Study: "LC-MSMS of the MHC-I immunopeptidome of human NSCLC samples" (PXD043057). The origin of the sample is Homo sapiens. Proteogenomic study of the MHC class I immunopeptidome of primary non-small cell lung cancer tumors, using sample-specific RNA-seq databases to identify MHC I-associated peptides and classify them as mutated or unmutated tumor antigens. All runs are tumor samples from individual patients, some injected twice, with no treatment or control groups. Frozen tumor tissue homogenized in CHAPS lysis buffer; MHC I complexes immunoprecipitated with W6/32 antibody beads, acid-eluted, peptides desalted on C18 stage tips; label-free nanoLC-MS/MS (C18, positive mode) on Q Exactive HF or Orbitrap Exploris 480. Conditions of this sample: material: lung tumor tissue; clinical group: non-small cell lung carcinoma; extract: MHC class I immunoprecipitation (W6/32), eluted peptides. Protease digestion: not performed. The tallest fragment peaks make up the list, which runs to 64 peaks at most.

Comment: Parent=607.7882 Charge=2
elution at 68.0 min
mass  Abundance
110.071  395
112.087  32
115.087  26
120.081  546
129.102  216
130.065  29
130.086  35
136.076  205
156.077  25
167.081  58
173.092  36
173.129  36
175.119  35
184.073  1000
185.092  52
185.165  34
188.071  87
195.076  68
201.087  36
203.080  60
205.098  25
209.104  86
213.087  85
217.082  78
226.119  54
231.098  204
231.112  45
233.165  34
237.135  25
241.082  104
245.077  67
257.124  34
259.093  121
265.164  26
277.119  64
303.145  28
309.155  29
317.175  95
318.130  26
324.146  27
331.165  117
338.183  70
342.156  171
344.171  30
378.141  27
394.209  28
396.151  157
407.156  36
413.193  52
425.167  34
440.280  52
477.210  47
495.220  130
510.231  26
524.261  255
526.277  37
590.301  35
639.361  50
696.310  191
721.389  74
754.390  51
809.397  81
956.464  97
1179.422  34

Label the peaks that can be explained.
205.098  y1
342.156  y2
413.193  y3
526.277  y4
639.361  y5
754.390  y6
259.093  b2
324.146  y2-H2O
241.082  b2-H2O
231.098  a2
110.071  imm(H)

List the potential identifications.
EETTDLLAHW, probability 0.99
Likely also present: EEFLGDYRW [z=2] - y3 524.261, y5 696.310, y6 809.397, y7 956.464